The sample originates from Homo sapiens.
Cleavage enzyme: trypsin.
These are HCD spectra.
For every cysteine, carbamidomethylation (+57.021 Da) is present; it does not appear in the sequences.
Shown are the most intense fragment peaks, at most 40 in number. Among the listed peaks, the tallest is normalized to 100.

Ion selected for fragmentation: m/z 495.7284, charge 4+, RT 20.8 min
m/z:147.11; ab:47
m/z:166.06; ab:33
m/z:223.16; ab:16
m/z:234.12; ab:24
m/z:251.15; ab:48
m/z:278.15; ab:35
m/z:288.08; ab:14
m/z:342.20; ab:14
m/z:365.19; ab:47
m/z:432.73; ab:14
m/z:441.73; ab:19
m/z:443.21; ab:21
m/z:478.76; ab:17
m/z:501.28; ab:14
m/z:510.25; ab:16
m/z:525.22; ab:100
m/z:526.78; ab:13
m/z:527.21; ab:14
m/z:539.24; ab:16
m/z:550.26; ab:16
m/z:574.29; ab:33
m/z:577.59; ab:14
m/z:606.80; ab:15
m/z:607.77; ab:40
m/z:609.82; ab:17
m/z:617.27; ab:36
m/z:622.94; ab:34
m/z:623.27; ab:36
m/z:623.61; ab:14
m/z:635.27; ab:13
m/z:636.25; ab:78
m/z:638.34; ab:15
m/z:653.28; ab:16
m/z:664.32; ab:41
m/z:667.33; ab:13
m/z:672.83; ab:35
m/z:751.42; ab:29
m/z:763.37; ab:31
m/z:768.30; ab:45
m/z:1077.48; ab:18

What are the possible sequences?
IHSREKPFGCDQCSMK
Confidence in the match: 0.99

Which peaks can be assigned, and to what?
  525.22 y4
  636.25 y5-NH3
  251.15 b2
  147.11 y1
  365.19 y3
  768.30 y6
  664.32 b11++
  278.15 y2
  622.94 y15+++
  751.42 b6
  443.21 b11+++
  223.16 a2
  539.24 b13+++
  653.28 y5
  606.80 b10++
  501.28 int SREK
  526.78 b9++
  635.27 y5-H2O

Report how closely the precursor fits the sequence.
The calculated m/z is 495.7276, so the error is +1.7 ppm.

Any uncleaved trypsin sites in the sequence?
Yes, 1: after R4.